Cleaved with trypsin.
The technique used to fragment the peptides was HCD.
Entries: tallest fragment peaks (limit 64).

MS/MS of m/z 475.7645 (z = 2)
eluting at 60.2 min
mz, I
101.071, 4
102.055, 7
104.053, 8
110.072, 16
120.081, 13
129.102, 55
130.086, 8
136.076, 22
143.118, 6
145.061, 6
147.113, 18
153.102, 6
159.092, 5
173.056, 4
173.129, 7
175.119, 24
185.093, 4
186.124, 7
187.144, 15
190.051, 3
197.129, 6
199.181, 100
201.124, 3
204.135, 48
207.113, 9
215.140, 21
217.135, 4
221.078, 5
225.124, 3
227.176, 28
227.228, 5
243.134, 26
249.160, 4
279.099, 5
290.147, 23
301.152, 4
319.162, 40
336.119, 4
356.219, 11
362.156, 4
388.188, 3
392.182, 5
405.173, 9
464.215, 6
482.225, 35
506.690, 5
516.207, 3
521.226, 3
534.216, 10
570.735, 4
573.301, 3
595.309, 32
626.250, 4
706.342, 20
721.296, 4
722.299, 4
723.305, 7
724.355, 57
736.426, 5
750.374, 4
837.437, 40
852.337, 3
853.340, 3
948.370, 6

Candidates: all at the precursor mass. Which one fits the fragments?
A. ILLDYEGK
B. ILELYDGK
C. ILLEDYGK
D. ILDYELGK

B; ILELYDGK. The b and y ion matches total 5 for A, 9 for B, 6 for C and 5 for D.

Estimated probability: 0.99
What each peak is: 102.055 -> immonium E | 129.102 -> y1-18 | 130.086 -> y1-17 | 136.076 -> immonium Y | 145.061 -> internal DG-28 | 147.113 -> y1 | 173.056 -> internal DG | 186.124 -> y2-18 | 199.181 -> a2 | 204.135 -> y2 | 215.140 -> internal LE-28 | 225.124 -> internal LE-18 | 227.176 -> b2 | 243.134 -> internal LE | 279.099 -> internal YD | 301.152 -> y3-18 | 319.162 -> y3 | 336.119 -> internal YDG | 356.219 -> b3 | 392.182 -> internal LYD | 464.215 -> y4-18 | 482.225 -> y4 | 521.226 -> internal ELYD | 595.309 -> y5 | 706.342 -> y6-18 | 724.355 -> y6 | 837.437 -> y7